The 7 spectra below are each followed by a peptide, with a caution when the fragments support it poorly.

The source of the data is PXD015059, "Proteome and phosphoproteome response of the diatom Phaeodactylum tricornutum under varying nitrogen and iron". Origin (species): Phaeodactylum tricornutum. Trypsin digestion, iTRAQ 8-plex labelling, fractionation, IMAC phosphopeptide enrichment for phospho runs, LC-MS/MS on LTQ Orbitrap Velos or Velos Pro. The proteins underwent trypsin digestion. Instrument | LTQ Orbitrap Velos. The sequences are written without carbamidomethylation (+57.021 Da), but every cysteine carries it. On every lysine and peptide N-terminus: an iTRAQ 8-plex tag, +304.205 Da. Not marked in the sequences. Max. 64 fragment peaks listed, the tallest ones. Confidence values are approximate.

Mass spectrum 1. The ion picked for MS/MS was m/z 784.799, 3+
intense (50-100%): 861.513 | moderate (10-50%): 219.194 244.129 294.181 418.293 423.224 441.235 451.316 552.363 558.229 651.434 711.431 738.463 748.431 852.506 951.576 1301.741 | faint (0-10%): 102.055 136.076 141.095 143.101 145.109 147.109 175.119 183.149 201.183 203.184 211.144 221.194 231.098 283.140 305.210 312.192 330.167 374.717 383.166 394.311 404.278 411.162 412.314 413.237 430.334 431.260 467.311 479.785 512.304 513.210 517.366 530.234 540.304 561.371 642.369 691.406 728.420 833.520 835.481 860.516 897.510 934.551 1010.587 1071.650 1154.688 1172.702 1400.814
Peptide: LCLGIPLTEVVNSVTK at M+1, probability 99%
Protein match: Carbamoyl phosphate synthase arginine-specific large chain (PHATRDRAFT_24195, B7GEG8) | Residues whose order the peaks leave open: C2-L3, P6-L7
Ion assignments: 451.316 (y_1), 552.363 (y_2), 651.434 (y_3), 738.463 (y_4), 852.506 (y_5), 951.576 (y_6), 418.293 (b_1), 691.406 (b_3), 748.431 (b_4), 861.513 (b_5), 1071.650 (b_7), 1172.702 (b_8), 1301.741 (b_9), 1400.814 (b_10), 835.481 (y_5-NH3), 934.551 (y_6-NH3), 1154.688 (b_8-H2O), 833.520 (a_5), 183.149 (internal IP-CO), 211.144 (internal IP), 231.098 (internal TE), 294.181 (internal PLT-H2O), 312.192 (internal PLT), 330.167 (internal TEV), 441.235 (internal PLTE), 540.304 (internal PLTEV), 102.055 (imm. E), 305.210 (intact tag)

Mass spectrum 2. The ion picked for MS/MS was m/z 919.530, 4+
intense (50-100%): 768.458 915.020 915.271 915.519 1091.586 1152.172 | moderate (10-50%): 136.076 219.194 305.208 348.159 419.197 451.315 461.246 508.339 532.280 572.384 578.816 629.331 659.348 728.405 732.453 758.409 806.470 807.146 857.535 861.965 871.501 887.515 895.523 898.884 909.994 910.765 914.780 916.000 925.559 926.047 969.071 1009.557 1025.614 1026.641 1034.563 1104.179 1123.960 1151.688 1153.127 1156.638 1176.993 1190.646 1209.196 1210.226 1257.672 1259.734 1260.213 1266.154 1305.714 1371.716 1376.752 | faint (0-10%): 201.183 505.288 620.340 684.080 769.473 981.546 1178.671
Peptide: GLTGVYNFTNPGVISHNQVLDLFKK at M+1, probability 90%
Protein match: RmlD-like substrate binding domain-containing protein (PHATRDRAFT_23281, B7GAV2) | Residues whose order the peaks leave open: G1-V5, P11-V13, H16-D21, L22-K24
Ion assignments: 451.315 (y_1), 572.384 (y_4++), 925.559 (y_10++), 969.071 (y_11++), 1025.614 (y_12++), 684.080 (y_12+++), 1152.172 (y_15++), 768.458 (y_15+++), 1209.196 (y_16++), 806.470 (y_16+++), 1259.734 (y_17++), 981.546 (y_20+++), 732.453 (b_5), 895.523 (b_6), 1009.557 (b_7), 1156.638 (b_8), 1257.672 (b_9), 1371.716 (b_10), 1266.154 (b_21++), 914.780 (precursor-H2O++++), 915.020 (precursor-NH3++++), 136.076 (imm. Y), 915.271 (precursor-NH3++++ 13C), 915.519 (precursor-NH3++++ 13C2)

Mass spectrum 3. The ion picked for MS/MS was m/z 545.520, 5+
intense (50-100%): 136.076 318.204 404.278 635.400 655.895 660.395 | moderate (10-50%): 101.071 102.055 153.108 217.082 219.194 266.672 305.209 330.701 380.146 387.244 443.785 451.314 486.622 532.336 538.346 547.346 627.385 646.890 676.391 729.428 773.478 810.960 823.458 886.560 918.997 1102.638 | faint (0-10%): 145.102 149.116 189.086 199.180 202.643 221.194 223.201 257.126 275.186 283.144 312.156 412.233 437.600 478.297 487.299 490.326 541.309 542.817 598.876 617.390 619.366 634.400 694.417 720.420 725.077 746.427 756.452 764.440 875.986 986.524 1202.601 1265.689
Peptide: VQQLISEYFGGKEPSK at M+1, probability 99%
Protein match: BiP (Q41074) | Residues whose order the peaks leave open: S6-E7
Ion assignments: 451.314 (y_1), 538.346 (y_2), 635.400 (y_3), 318.204 (y_3++), 764.440 (y_4), 598.876 (y_5++), 627.385 (y_6++), 655.895 (y_7++), 437.600 (y_7+++), 729.428 (y_8++), 486.622 (y_8+++), 810.960 (y_9++), 918.997 (y_11++), 404.278 (b_1), 532.336 (b_2), 660.395 (b_3), 773.478 (b_4), 886.560 (b_5), 1102.638 (b_7), 1265.689 (b_8), 617.390 (y_3-H2O), 746.427 (y_4-H2O), 646.890 (y_7-H2O++), 720.420 (y_8-H2O++), 756.452 (b_4-NH3), 189.086 (internal SE-CO), 217.082 (internal SE), 380.146 (internal SEY), 490.326 (internal GK), 547.346 (internal GGK), 619.366 (internal GKE), 676.391 (internal GGKE), 694.417 (internal FGGK), 101.071 (imm. Q), 102.055 (imm. E), 136.076 (imm. Y), 305.209 (intact tag)

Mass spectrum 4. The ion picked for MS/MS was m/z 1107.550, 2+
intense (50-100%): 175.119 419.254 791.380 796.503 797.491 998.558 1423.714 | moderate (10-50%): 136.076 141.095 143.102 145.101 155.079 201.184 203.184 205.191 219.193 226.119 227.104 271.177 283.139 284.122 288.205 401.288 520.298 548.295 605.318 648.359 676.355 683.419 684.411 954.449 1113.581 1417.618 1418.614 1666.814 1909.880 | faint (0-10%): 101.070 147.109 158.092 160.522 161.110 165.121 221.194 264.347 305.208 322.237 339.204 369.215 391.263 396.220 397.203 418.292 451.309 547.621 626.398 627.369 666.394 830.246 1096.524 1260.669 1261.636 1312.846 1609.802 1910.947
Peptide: NEGADYFN(deam)SDIGPQILR, probability 99%
Protein match: Ribulose bisphosphate carboxylase large chain (rbcL, Q9TK52) | Residues whose order the peaks leave open: S9-D10, P13-Q14
Ion assignments: 175.119 (y_1), 288.205 (y_2), 401.288 (y_3), 626.398 (y_5), 683.419 (y_6), 796.503 (y_7), 998.558 (y_9), 1113.581 (y_10), 1260.669 (y_11), 1423.714 (y_12), 1609.802 (y_14), 1666.814 (y_15), 419.254 (b_1), 548.295 (b_2), 605.318 (b_3), 676.355 (b_4), 791.380 (b_5), 954.449 (b_6), 1418.614 (b_10), 158.092 (y_1-NH3), 271.177 (y_2-NH3), 666.394 (y_6-NH3), 1909.880 (b_15-NH3), 391.263 (a_1), 520.298 (a_2), 648.359 (a_4), 226.119 (internal PQ), 283.139 (internal GPQ), 339.204 (internal PQI), 101.070 (imm. Q), 136.076 (imm. Y)

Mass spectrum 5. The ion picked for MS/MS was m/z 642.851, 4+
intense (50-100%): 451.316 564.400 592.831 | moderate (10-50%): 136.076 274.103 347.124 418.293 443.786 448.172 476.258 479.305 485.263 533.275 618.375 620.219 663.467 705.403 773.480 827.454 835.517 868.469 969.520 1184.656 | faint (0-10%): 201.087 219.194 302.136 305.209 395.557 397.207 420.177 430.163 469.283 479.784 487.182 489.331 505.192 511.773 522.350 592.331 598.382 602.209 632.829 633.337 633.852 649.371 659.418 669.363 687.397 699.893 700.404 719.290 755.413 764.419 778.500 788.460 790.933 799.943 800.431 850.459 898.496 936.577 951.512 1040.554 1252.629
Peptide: IAESYTAQ(deam)TIPEAVEHAK at M+1, probability 75% / IAESYTAQTIPEAVEHAK at M+2, probability 15%
Protein match: Carbamoyl phosphate synthase arginine-specific large chain (PHATRDRAFT_24195, B7GEG8)
Ion assignments for the leading candidate: 451.316 (y_1), 522.350 (y_2), 659.418 (y_3), 788.460 (y_4), 479.784 (y_6++), 1184.656 (y_8), 592.831 (y_8++), 395.557 (y_8+++), 649.371 (y_9++), 699.893 (y_10++), 764.419 (y_11++), 799.943 (y_12++), 850.459 (y_13++), 418.293 (b_1), 489.331 (b_2), 618.375 (b_3), 705.403 (b_4), 868.469 (b_5), 969.520 (b_6), 1040.554 (b_7), 755.413 (y_11-H2O++), 790.933 (y_12-H2O++), 687.397 (b_4-H2O), 951.512 (b_6-H2O), 1252.629 (b_9-H2O), 201.087 (internal AE), 302.136 (internal TAQ(deam)), 397.207 (internal PEAV), 136.076 (imm. Y)

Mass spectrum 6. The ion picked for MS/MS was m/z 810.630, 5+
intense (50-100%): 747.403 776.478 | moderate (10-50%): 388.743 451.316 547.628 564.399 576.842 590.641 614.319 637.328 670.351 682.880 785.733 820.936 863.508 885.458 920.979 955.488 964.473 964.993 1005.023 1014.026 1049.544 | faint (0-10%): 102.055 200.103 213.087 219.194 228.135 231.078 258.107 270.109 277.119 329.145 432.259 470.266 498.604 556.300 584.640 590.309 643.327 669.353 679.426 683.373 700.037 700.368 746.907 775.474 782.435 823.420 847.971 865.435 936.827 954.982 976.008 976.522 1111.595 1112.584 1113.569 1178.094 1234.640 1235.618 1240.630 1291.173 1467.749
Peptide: KSAGAEPDEFEASVAQELLNLEM(ox)TSPDLK at M+1, probability 98%
Protein match: 40S ribosomal protein S7 (PHATRDRAFT_31073, B7GDN5) | Residues whose order the peaks leave open: K1-E6, P7-D8, S13-V14, N20-L21, M23-T24
Ion assignments: 451.316 (y_1), 564.399 (y_2), 679.426 (y_3), 776.478 (y_4), 388.743 (y_4++), 863.508 (y_5), 432.259 (y_5++), 1111.595 (y_7), 556.300 (y_7++), 1240.630 (y_8), 1467.749 (y_10), 976.008 (y_14++), 576.842 (b_6++), 682.880 (b_8++), 747.403 (b_9++), 820.936 (b_10++), 885.458 (b_11++), 920.979 (b_12++), 1014.026 (b_14++), 1049.544 (b_15++), 1113.569 (b_16++), 1178.094 (b_17++), 1234.640 (b_18++), 1291.173 (b_19++), 955.488 (b_13-H2O++), 1005.023 (b_14-H2O++), 200.103 (internal AQ), 213.087 (internal PD), 228.135 (internal LN), 258.107 (internal QE), 277.119 (internal EF), 329.145 (internal AQE), 102.055 (imm. E)

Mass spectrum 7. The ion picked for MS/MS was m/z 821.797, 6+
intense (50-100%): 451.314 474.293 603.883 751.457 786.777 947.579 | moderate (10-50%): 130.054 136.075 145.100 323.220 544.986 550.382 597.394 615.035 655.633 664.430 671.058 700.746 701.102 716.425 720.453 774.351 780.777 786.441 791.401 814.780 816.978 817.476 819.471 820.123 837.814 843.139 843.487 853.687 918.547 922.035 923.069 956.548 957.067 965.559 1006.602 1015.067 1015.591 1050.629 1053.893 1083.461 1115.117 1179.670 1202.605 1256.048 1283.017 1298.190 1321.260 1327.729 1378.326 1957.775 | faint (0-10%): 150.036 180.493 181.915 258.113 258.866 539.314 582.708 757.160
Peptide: EVLKQPQNSPLSVAQQVALIYTGIN(deam)GYLDDLPVSNVK at M+1, probability 60% / EVLKQPQNSPLSVAQQVALIYTGINGYLDDLPVSNVK at M+2, probability 20% / EVLKQPQNSPLSVAQ(deam)QVALIYTGINGYLDDLPVSNVK at M+1, probability 5%
Protein match: ATP synthase subunit alpha, chloroplastic (atpA, A0T0F1)
Ion assignments for the leading candidate: 451.314 (y_1), 550.382 (y_2), 664.430 (y_3), 751.457 (y_4), 947.579 (y_6), 474.293 (y_6++), 603.883 (b_5++), 816.978 (b_9++), 922.035 (b_11++), 965.559 (b_12++), 1050.629 (b_14++), 956.548 (b_12-H2O++), 136.075 (imm. Y), 817.476 (b_9++ 13C)